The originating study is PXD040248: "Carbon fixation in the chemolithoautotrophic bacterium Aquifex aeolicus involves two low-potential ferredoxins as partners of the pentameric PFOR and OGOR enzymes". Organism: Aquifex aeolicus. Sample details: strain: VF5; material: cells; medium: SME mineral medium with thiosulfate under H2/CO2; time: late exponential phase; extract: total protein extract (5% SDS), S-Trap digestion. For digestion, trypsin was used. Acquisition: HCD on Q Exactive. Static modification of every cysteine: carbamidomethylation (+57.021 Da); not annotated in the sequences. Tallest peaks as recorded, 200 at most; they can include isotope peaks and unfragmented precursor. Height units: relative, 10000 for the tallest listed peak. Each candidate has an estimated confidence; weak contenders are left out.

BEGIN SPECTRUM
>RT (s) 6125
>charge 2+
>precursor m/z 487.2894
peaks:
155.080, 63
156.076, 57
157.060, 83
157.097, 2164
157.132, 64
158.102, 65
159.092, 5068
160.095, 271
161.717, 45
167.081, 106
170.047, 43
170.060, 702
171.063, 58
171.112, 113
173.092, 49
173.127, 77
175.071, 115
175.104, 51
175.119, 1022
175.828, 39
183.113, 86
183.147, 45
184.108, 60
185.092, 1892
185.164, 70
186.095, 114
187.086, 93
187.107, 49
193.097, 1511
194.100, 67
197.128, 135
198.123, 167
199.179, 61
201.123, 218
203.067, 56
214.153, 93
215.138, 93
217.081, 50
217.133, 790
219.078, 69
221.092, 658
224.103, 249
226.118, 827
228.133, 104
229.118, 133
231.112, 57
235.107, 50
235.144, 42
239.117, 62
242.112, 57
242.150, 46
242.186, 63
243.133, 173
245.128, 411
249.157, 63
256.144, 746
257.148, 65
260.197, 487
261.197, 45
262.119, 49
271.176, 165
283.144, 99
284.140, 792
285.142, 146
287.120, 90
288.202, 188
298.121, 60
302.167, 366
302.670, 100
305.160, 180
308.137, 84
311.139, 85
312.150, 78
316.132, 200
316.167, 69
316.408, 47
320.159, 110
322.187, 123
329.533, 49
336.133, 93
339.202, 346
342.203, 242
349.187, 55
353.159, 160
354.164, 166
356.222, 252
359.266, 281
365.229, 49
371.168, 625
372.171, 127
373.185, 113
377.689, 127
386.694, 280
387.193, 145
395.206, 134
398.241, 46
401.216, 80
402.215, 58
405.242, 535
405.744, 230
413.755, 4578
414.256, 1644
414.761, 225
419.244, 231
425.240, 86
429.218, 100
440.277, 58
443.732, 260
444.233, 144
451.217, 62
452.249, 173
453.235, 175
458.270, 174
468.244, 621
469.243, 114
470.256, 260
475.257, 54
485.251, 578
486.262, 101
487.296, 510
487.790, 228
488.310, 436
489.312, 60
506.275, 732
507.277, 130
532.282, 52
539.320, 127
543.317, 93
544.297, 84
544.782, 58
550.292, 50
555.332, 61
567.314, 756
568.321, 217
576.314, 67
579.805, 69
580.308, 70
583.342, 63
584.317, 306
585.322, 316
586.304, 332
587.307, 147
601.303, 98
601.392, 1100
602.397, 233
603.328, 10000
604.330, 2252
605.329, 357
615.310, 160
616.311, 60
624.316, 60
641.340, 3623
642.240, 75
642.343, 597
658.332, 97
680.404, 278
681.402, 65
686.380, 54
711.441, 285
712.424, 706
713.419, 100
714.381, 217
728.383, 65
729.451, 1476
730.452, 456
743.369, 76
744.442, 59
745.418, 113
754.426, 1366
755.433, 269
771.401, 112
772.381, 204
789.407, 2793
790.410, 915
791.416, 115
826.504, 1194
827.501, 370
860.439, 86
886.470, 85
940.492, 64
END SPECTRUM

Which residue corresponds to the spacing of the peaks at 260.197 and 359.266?
The two peaks differ by 99.069; this matches valine (V), residue mass 99.068.

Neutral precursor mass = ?
Evaluating 2 × (m/z − 1.00728) gives 972.564 Da.

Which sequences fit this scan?
FPQIEVIK
Probability correct: 95%

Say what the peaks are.
260.197 is y2 | 359.266 is y3 | 601.392 is y5 | 729.451 is y6 | 365.229 is y6^2+ | 826.504 is y7 | 413.755 is y7^2+ | 245.128 is b2 | 373.185 is b3 | 615.310 is b5 | 714.381 is b6 | 242.186 is y2-H2O | 711.441 is y6-H2O | 712.424 is y6-NH3 | 356.222 is y6-H2O^2+ | 405.242 is y7-NH3^2+ | 217.133 is a2 | 339.202 is int. PQI | 342.203 is int. IEV | 468.244 is int. PQIE | 567.314 is int. PQIEV | 261.197 is y2 isotope | 405.744 is y7-NH3^2+ isotope | 414.256 is y7^2+ isotope | 414.761 is y7^2+ 2nd isotope | 469.243 is int. PQIE isotope | 568.321 is int. PQIEV isotope | 602.397 is y5 isotope | 616.311 is b5 isotope | 730.452 is y6 isotope | 827.501 is y7 isotope